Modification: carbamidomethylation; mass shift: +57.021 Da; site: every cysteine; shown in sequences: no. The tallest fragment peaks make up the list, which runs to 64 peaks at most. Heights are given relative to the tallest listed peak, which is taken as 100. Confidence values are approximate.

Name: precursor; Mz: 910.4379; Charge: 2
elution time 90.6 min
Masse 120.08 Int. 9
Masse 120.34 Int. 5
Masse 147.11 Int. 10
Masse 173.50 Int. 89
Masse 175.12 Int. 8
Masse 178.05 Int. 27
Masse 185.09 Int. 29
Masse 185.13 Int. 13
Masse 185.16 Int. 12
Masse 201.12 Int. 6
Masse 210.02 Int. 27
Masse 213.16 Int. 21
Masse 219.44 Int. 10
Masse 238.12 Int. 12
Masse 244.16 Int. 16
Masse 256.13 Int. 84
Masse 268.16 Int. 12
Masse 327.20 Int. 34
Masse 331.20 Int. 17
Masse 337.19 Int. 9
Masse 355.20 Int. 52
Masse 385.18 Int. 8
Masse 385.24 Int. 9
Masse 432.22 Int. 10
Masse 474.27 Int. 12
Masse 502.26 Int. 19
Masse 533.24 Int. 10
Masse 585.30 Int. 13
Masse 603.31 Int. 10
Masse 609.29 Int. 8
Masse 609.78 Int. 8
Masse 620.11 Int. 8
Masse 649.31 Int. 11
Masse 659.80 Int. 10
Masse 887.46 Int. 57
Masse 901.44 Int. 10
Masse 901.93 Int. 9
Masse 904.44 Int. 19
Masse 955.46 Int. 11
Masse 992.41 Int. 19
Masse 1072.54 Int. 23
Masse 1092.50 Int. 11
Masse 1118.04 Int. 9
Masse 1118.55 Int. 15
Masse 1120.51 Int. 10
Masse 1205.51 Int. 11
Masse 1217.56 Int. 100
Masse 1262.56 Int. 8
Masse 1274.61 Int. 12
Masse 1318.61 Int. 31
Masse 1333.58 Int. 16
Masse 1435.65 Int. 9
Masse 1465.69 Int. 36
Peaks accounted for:
- 1217.56: y(10)
- 256.13: b(3)
- 355.20: b(4)
- 1465.69: y(12)
- 327.20: a(4)
- 1318.61: y(11)
- 185.09: b(2)
- 904.44: y(7)
- 502.26: b(5)
- 585.30: b(6)-18
- 238.12: b(3)-18
- 268.16: internal PAV
- 474.27: a(5)
- 603.31: b(6)
- 659.80: y(11)^2
- 432.22: y(3)
- 901.44: precursor-18^2
- 1120.51: y(9)
- 901.93: precursor-17^2
- 337.19: b(4)-18
- 120.08: immonium F
- 609.29: y(10)^2
- 175.12: y(1)
Sequence: SPAVFTPTDEETIQER
P(correct): 99%
Modifications: none | Backbone bonds with an ion: 9 of 15 | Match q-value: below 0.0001 | Protein: Interferon inducible GTPase 1C (Iigp1c, Q3UED7) | Order taken from the database: S1-P2, T8-D9, E10-I13, Q14-E15

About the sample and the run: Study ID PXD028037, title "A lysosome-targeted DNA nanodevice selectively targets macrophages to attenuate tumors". The sample under study is from Mus musculus. The peptides come from proteins digested with trypsin. Fragmentation by HCD; spectra measured on Orbitrap Fusion Lumos.